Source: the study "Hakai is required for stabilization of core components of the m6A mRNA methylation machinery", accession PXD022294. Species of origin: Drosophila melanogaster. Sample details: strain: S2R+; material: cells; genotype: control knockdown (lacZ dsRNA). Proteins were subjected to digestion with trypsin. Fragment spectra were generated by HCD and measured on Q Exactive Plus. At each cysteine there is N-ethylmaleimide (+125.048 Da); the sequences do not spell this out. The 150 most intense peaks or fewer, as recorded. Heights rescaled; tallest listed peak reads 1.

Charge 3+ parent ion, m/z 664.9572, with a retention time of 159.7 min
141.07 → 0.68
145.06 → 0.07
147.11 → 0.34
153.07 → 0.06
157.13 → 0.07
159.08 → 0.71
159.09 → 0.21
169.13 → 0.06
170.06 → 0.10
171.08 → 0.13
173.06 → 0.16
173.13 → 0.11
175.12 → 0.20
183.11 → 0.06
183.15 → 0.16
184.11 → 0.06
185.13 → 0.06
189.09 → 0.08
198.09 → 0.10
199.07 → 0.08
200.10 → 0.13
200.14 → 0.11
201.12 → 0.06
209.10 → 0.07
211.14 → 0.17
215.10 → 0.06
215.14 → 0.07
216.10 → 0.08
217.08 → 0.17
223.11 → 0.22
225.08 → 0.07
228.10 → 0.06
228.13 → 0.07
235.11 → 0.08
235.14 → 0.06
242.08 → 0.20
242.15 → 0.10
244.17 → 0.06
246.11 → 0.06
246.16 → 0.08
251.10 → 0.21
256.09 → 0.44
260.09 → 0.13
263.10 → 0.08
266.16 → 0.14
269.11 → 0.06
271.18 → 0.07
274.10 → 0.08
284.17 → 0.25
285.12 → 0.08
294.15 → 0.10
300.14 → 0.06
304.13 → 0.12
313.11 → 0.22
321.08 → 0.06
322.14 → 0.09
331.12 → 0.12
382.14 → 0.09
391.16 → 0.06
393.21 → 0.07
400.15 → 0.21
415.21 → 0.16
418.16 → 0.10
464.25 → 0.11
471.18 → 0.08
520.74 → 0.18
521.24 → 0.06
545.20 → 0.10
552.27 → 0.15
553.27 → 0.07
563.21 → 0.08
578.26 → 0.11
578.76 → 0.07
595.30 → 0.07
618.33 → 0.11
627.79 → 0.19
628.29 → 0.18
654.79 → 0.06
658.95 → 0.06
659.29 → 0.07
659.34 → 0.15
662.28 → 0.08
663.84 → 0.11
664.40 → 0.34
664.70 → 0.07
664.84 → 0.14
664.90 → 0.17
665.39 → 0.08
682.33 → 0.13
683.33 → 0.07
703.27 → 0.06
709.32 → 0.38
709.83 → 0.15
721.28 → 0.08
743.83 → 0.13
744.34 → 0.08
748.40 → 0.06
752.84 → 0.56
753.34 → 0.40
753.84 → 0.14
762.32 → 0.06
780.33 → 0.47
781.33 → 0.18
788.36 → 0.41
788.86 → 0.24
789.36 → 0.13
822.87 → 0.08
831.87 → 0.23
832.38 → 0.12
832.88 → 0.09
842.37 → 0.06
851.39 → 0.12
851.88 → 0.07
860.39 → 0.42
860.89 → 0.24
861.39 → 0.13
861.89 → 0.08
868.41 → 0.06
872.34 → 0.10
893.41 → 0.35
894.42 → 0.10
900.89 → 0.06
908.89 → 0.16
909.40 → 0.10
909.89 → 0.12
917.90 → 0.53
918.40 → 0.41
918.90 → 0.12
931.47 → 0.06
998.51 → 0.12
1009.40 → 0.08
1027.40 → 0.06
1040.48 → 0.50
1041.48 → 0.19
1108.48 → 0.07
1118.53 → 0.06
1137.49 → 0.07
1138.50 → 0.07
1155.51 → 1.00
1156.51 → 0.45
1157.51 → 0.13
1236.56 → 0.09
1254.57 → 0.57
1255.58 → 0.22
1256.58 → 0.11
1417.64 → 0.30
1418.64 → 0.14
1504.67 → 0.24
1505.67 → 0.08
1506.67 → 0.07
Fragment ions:
mz,ion
141.07,b2-H2O
145.06,GS internal
147.11,y1
159.08,b2
173.06,DG internal
189.09,TD-CO internal
198.09,GSA-H2O internal
199.07,TD-H2O internal
215.10,VD internal
216.10,GSA internal
217.08,TD internal
223.11,SY-CO internal
235.11,DF-CO internal
242.08,DGS-H2O internal
246.11,a3
251.10,SY internal
256.09,b3-H2O
260.09,DGS internal
263.10,DF internal
266.16,y2-H2O
269.11,HM internal
274.10,b3
284.17,y2
304.13,ASY-H2O internal
313.11,b4-H2O
322.14,ASY internal
331.12,b4
400.15,b5-H2O
415.21,y3
418.16,b5
471.18,b6-H2O
520.74,y7++
521.24,y7++ iso1
552.27,y4
553.27,y4 iso1
578.26,y8++
578.76,y8++ iso1
627.79,y9++
628.29,y9++ iso1
658.95,precursor-H2O+++
659.29,precursor-H2O+++ iso1
709.32,y10++
709.83,y10++ iso1
721.28,b8-H2O
743.83,y11-H2O++
752.84,y11++
753.34,y11++ iso1
753.84,y11++ iso2
780.33,y5
781.33,y5 iso1
788.36,y12++
788.86,y12++ iso1
789.36,y12++ iso2
822.87,y13-H2O++
831.87,y13++
832.38,y13++ iso1
832.88,y13++ iso2
851.39,y14-H2O++
851.88,y14-H2O++ iso1
860.39,y14++
860.89,y14++ iso1
861.39,y14++ iso2
861.89,y14++ iso3
893.41,y6
894.42,y6 iso1
908.89,y15-H2O++
909.40,y15-H2O++ iso1
909.89,y15-H2O++ iso2
917.90,y15++
918.40,y15++ iso1
918.90,y15++ iso2
1040.48,y7
1041.48,y7 iso1
1137.49,y8-H2O
1138.50,y8-H2O iso1
1155.51,y8
1156.51,y8 iso1
1157.51,y8 iso2
1236.56,y9-H2O
1254.57,y9
1255.58,y9 iso1
1256.58,y9 iso2
1417.64,y10
1418.64,y10 iso1
1504.67,y11
1505.67,y11 iso1
1506.67,y11 iso2
Best match: GTDGSASYVDFLCHMHK - confident
Modified residues: only the fixed ones | Elemental formula: C86H125N23O28S2 | Mass error: -0.4 ppm | Intensity explained: 75% | Bonds covered: 15 of 16 | Taxon: Drosophila melanogaster | Neutral mass: 1991.850 Da | Residues the ladder does not order: G1-T2